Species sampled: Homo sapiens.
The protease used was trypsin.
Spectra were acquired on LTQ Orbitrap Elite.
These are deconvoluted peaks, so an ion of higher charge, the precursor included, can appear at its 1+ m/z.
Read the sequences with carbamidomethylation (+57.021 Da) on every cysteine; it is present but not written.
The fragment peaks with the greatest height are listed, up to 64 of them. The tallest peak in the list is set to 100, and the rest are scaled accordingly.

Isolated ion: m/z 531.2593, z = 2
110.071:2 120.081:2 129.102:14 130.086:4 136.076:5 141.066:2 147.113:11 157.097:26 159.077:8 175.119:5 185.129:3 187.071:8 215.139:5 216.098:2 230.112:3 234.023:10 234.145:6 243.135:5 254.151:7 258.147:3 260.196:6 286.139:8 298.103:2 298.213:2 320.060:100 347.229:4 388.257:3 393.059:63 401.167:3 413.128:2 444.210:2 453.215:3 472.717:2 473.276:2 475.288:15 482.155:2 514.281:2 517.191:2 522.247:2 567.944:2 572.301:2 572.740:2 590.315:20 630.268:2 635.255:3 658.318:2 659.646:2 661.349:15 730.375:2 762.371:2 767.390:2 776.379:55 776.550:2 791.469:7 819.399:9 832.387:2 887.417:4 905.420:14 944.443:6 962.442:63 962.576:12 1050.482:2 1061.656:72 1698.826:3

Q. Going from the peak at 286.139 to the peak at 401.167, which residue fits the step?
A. gap=115.028; residue=asparagine (N) with deamidation; residue mass=115.027

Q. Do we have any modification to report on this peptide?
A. Yes (deamidation on N4).

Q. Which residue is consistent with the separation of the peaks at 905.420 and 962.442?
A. The residue matching the gap of 57.022 is glycine (G), residue mass 57.021.

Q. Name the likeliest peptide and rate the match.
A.
- VGEN(+0.98)ADSQIK - 0.99

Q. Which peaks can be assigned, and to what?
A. 129.102 a2 | 130.086 y1-NH3 | 147.113 y1 | 157.097 b2 | 159.077 internal GE-CO | 187.071 internal GE | 216.098 internal SQ | 258.147 a3 | 260.196 y2 | 286.139 b3 | 388.257 y3 | 401.167 b4 | 444.210 y8-H2O²⁺ | 453.215 y8²⁺ | 472.717 y9-H2O²⁺ | 475.288 y4 | 572.301 y5-H2O | 590.315 y5 | 661.349 y6 | 776.379 y7 | 887.417 y8-H2O | 905.420 y8 | 962.442 y9

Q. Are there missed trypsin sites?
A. None were missed.

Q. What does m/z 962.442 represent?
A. m/z 962.442 is due to y9, that is, the last 9 residues (GENADSQIK), charge 1+.

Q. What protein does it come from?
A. Histone H1.0 (H1-0, P07305), residues 60 to 69.

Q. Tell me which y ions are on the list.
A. y1, y2, y3, y4, y5, y6, y7, y8 and y9.